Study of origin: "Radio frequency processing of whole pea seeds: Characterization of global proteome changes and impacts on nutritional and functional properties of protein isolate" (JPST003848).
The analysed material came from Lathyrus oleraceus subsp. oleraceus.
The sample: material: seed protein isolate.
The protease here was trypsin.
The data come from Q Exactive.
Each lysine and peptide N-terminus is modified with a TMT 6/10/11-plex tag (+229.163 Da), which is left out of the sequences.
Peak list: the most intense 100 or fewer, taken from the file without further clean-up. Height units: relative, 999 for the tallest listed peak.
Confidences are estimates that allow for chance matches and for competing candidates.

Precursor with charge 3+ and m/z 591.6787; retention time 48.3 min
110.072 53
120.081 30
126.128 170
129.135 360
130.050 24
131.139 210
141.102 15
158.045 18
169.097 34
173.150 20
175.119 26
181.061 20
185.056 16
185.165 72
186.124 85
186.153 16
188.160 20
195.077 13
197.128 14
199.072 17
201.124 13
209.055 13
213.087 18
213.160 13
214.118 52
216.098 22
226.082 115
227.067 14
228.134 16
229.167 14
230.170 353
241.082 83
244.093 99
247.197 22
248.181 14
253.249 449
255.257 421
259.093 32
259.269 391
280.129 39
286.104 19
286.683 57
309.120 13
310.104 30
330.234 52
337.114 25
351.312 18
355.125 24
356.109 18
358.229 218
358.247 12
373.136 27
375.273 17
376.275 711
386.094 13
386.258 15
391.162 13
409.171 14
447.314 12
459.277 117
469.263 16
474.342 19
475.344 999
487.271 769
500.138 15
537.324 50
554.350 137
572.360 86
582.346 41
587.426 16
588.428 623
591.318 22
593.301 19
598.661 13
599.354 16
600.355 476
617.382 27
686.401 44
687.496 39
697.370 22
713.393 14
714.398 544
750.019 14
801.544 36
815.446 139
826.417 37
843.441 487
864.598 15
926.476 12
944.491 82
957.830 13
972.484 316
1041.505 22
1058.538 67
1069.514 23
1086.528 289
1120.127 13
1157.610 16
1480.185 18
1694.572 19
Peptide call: QEINEENVIVK (confident, 99%)
PTMs: only the fixed ones; Formula: C72[13C]8H135N17[15N]2O25; Mass error: +3.2 ppm; Share of listed intensity explained: 76%; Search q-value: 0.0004; Observed mass: 1772.014 Da
Labelled peaks: y2 (475.344), b2 (487.271), y1 (376.275), y3 (588.428), b4 (714.398), b5 (843.441), b3 (600.355), tag reporter (129.135), cleaved tag (230.170), b6 (972.484), b7 (1086.528), b1 (358.229), tag reporter (131.139), tag reporter (126.128), a5 (815.446), a2 (459.277), int(NE-H2O) (226.082), int(NE) (244.093), a3 (572.360), int(NV-CO) (186.124), int(EE-H2O) (241.082), a6 (944.491), int(VI-CO) (185.165), a7 (1058.538), int(NV) (214.118), a1 (330.234), a4 (686.401), b3-H2O (582.346), y4 (687.496), b5-NH3 (826.417), y5 (801.544), int(EE) (259.093), int(NEE) (373.136), int(NEE-H2O) (355.125), int(NE-CO) (216.098), b4-NH3 (697.370), int(IN) (228.134), b2-H2O (469.263), int(VI) (213.160)